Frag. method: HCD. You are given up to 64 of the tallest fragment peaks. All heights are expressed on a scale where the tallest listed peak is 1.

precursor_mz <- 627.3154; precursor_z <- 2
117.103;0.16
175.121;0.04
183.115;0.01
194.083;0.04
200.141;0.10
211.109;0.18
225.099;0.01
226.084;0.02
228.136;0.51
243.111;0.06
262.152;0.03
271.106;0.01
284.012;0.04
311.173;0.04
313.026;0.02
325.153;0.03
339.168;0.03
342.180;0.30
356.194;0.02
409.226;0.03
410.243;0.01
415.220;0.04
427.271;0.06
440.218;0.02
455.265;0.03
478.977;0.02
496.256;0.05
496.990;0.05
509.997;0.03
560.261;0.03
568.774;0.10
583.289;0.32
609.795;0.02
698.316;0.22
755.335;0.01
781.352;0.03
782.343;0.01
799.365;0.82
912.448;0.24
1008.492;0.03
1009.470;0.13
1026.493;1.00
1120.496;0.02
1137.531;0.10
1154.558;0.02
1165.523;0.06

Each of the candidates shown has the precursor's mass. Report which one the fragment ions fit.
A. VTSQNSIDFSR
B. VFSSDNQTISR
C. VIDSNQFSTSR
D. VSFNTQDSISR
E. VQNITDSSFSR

Option: E; peptide: VQNITDSSFSR.

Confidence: 0.99
Marked peaks: 1026.493 y9, 799.365 y7, 228.136 b2, 583.289 y5, 342.180 b3, 912.448 y8, 698.316 y6, 211.109 b2-NH3, 1009.470 y9-NH3, 200.141 a2, 568.774 y10-H2O^2, 1137.531 y10-NH3, 427.271 a4, 243.111 internal-QN, 496.256 y4, 175.121 y1, 409.226 y3, 325.153 b3-NH3, 1008.492 y9-H2O, 781.352 y7-H2O, 455.265 b4, 262.152 y2, 356.194 internal-QNI, 1154.558 y10, 782.343 y7-NH3